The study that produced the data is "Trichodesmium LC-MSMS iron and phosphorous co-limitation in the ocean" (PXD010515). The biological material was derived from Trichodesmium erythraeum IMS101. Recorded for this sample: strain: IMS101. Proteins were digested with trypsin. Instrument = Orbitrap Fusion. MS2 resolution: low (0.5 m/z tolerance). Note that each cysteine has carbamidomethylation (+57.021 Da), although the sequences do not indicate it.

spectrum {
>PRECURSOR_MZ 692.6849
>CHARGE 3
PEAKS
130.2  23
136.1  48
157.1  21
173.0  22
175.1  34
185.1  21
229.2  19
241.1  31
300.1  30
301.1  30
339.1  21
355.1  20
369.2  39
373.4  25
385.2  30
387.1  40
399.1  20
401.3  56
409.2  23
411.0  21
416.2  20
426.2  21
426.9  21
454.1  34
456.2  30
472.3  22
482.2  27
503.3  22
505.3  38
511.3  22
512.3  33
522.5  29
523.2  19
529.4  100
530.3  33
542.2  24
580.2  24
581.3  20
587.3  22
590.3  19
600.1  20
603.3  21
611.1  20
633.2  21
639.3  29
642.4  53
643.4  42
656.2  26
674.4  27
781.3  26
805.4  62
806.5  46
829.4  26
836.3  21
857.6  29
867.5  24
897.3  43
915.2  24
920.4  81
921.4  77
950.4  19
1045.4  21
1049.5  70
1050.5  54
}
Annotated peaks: {"y1 +R": 175.1, "y3 +LI": 401.3, "y4 +Q": 529.4, "y5 +I": 642.4, "y6 +Y": 805.4, "y7 +D": 920.4, "y8 +E": 1049.5, "y10++ +NL": 639.3, "b3 +EEQ": 387.1, "y1-H2O": 157.1, "y4-H2O": 511.3, "b2-H2O": 241.1, "b3-H2O": 369.2, "b4-H2O": 482.2, "b7-NH3": 897.3, "b8-H2O++": 505.3, "b13-H2O++": 829.4, "a4": 472.3, "imm(Y)": 136.1, "y4 iso1": 530.3, "y8 iso1": 1050.5}
Best hit: EEQIWNNLEDYIQLIR 0.99
Modified residues: none | Elemental formula: C93H142N24O30 | Error: +0.2 ppm | Bond coverage: 9 of 15 | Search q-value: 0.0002 | Protein: Light-independent protochlorophyllide reductase subunit N (chlN, Q115L3)